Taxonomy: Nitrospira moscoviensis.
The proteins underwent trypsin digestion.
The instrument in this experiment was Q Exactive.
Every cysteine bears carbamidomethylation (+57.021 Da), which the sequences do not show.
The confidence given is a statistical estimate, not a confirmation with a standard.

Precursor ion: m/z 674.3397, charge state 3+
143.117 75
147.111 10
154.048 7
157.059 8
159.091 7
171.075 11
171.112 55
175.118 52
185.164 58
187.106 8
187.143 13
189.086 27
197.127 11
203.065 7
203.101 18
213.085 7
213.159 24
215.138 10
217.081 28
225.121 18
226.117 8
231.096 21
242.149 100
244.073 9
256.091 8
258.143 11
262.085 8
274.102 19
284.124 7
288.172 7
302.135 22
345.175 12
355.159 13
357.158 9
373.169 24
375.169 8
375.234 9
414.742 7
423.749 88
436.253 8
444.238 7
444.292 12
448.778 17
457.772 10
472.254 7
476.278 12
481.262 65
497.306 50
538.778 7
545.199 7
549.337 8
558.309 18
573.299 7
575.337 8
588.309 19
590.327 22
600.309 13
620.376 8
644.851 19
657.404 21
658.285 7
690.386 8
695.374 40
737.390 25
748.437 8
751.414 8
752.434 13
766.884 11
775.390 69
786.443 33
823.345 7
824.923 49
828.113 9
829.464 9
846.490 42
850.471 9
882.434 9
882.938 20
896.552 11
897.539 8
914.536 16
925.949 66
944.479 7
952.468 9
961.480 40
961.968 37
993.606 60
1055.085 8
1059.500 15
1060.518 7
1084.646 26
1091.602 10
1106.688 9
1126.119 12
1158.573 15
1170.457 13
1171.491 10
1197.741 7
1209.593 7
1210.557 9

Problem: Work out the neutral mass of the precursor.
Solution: 2019.997 Da, from (m/z − 1.00728) × 3.

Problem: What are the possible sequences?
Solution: VASDVCTIVDDGTLPFRR (prob. 99%)

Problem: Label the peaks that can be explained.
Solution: 143.117 [a_2] | 171.112 [b_2] | 175.118 [y_1] | 187.143 [internal-TI-CO] | 197.127 [internal-TI-H2O] | 203.065 [internal-SD] | 215.138 [internal-TI] | 244.073 [internal-CT-H2O] | 256.091 [internal-ASD-H2O] | 258.143 [b_3] | 262.085 [internal-CT] | 274.102 [internal-ASD] | 284.124 [internal-SDV-H2O] | 288.172 [y_4++] | 302.135 [internal-SDV] | 345.175 [a_4] | 355.159 [b_4-H2O] | 357.158 [internal-CTI-H2O] | 373.169 [b_4] | 375.169 [internal-CTI] | 414.742 [y_7-H2O++] | 423.749 [y_7++] | 472.254 [y_8-H2O++] | 481.262 [y_8++] | 538.778 [y_9++] | 558.309 [y_4-NH3] | 575.337 [y_4] | 588.309 [y_10++] | 644.851 [y_11++] | 695.374 [y_12++] | 775.390 [y_13++] | 824.923 [y_14++] | 829.464 [y_7-NH3] | 846.490 [y_7] | 882.434 [y_15++] | 925.949 [y_16++] | 952.468 [y_17-H2O++] | 1158.573 [y_10-NH3]
Further peaks fit a co-eluting peptide: VLTEAAINGREDNLLGLKENVIVGR, 4+, precursor 674.13. Ions: 213.159 [b_2] | 444.292 [y_4] | 657.404 [y_6] | 786.443 [y_7] | 914.536 [y_8] | 1084.646 [y_10]